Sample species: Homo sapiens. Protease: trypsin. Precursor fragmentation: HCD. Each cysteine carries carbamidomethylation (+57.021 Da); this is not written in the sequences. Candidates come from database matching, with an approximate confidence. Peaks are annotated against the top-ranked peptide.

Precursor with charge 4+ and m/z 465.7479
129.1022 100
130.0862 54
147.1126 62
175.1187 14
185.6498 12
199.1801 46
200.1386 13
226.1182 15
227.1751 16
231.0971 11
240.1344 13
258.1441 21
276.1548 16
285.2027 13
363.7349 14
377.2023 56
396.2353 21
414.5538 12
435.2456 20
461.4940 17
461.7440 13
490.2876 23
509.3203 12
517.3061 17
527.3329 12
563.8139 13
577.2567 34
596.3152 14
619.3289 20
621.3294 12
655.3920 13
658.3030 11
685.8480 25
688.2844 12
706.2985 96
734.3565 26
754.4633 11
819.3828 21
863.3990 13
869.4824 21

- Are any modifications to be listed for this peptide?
  No, none to report.

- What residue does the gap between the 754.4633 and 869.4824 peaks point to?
  Taking the difference yields 115.0191, in agreement with aspartate (D), residue mass 115.0269.

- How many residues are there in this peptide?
  It contains 15 residues.

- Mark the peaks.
  147.1126: y1; 276.1548: y2; 377.2023: y3; 490.2876: y4; 619.3289: y5; 734.3565: y6; 863.3990: y7; 285.2027: b2; 527.3329: b4; 655.3920: b5; 754.4633: b6; 869.4824: b7; 435.2456: b7(2+); 563.8139: b9(2+); 621.3294: b10(2+); 414.5538: b10(3+); 685.8480: b11(2+); 129.1022: y1-H2O; 130.0862: y1-NH3; 258.1441: y2-H2O; 509.3203: b4-H2O; 461.4940: precursor-NH3(4+); 231.0971: int TE; 461.7440: precursor-NH3(4+) isotope

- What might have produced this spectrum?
  RKIEQVDKEDEITEK (0.99)